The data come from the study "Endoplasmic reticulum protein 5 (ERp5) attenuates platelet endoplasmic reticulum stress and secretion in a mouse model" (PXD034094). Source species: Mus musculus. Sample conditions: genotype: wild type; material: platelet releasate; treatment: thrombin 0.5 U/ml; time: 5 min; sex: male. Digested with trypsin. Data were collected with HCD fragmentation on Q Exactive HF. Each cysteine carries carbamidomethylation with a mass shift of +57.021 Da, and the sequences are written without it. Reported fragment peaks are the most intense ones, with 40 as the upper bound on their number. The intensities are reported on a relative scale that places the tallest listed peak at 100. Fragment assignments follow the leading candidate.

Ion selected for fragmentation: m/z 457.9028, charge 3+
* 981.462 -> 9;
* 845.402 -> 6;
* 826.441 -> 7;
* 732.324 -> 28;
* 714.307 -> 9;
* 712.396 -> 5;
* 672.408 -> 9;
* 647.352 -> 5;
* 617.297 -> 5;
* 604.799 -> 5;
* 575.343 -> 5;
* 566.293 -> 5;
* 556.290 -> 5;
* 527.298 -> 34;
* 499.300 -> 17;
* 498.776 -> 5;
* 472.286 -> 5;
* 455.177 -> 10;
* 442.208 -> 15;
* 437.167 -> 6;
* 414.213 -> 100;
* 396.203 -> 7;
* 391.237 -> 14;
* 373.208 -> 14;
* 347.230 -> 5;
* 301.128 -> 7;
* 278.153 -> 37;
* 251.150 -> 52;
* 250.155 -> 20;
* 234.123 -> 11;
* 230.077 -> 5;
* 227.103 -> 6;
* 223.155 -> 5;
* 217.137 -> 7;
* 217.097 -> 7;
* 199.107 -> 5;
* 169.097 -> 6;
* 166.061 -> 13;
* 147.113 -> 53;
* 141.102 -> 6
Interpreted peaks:
  414.213 b3
  147.113 y1
  251.150 b2
  278.153 y2
  527.298 b4
  732.324 y6
  499.300 a4
  391.237 y3
  455.177 LN[Ammonia-loss]ED internal
  981.462 b8
  714.307 y6-H2O
  301.128 HY internal
  396.203 b3-H2O
  845.402 y7
  223.155 a2
  617.297 y5-H2O
Best match: IHYLLN[Ammonia-loss]EDIMK [0.75]